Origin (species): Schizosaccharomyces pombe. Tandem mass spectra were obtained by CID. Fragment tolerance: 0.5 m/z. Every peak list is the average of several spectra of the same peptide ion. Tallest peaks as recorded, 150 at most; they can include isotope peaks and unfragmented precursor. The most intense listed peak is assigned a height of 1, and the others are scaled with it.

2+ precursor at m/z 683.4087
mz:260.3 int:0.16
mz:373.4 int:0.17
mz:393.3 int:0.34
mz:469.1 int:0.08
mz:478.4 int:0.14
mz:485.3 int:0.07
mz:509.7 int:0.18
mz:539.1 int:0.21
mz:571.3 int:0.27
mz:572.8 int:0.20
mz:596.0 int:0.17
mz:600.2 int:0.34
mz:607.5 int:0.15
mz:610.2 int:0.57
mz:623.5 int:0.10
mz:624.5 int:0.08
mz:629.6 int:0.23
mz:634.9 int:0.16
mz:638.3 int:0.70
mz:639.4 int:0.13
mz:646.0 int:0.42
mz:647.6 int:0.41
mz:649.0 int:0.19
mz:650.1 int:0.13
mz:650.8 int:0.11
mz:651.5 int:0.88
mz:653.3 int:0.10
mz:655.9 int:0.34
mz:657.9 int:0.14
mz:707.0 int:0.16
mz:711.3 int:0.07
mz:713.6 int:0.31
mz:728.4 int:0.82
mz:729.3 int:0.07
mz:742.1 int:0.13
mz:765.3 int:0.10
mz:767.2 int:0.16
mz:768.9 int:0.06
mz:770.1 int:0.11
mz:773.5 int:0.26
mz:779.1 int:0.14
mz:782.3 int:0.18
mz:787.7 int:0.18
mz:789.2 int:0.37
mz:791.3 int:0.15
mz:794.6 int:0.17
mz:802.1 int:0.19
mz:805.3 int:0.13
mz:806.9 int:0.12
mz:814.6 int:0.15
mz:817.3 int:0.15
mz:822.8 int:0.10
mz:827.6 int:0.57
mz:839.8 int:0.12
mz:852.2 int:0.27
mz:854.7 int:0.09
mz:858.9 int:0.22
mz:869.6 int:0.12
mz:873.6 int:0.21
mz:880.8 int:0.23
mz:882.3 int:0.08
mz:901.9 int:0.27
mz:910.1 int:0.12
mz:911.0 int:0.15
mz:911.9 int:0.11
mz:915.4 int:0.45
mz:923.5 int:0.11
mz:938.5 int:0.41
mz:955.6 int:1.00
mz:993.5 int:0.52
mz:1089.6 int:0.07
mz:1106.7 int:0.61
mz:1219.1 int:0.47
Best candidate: Q(pyro)ISVQVQNLILK (prob. 99%)
Molecular formula: C62H108N16O18
Theoretical neutral mass: 1364.8028 Da
Bonds covered: 7 of 11
Protein match: Chromatin structure-remodeling complex subunit rsc58 (rsc58, Q10412)
Protein positions: 306-317
Taxon: Schizosaccharomyces pombe
Peak annotations:
ion	m/z
y2+	260.3
y3+	373.4
b4-H2O+	393.3
y8++	478.4
b5+	539.1
y10++	571.3
y5+	600.2
b6+	638.3
b6+ 13C	639.4
y6-NH3+	711.3
y6+	728.4
y6+ 13C	729.3
y7+	827.6
y8+	955.6
b9+	993.5
b10-NH3+	1089.6
b10+	1106.7